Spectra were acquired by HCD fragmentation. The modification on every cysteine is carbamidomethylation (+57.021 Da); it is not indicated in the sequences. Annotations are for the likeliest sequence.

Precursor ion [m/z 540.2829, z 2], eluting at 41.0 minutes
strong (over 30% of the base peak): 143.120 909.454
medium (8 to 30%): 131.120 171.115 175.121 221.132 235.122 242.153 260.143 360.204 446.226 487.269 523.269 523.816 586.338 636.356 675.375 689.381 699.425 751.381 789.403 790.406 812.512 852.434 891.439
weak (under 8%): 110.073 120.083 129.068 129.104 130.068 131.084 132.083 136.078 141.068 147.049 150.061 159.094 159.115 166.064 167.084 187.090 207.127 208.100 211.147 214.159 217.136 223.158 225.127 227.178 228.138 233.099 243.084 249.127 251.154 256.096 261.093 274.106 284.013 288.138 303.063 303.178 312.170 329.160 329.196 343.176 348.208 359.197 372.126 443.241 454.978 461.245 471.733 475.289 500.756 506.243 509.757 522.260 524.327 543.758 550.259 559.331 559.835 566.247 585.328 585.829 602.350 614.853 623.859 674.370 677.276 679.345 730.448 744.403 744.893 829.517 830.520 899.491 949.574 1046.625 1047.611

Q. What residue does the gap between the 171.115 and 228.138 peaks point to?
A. Measured gap 57.023 versus residue mass 57.021: a match to glycine (G).

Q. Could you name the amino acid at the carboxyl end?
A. Arginine [R].

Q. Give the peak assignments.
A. 175.121 [y1 +R] | 303.178 [y2 +Q] | 360.204 [y3 +G] | 523.269 [y4 +Y] | 636.356 [y5 +L] | 751.381 [y6 +D] | 852.434 [y7 +T] | 909.454 [y8 +G] | 171.115 [b2 +AV] | 228.138 [b3 +G] | 343.176 [y3-NH3] | 506.243 [y4-NH3] | 891.439 [y8-H2O] | 446.226 [y8-H2O++] | 143.120 [a2] | 256.096 [int(GTD-H2O)] | 274.106 [int(GTD)] | 136.078 [Imm-Y]

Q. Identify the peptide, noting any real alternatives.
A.
  AVGTDLYGQR - 99%

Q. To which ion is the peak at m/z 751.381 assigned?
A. Peak m/z 751.381 -> y6: the last 6 residues (DLYGQR), charge 1+.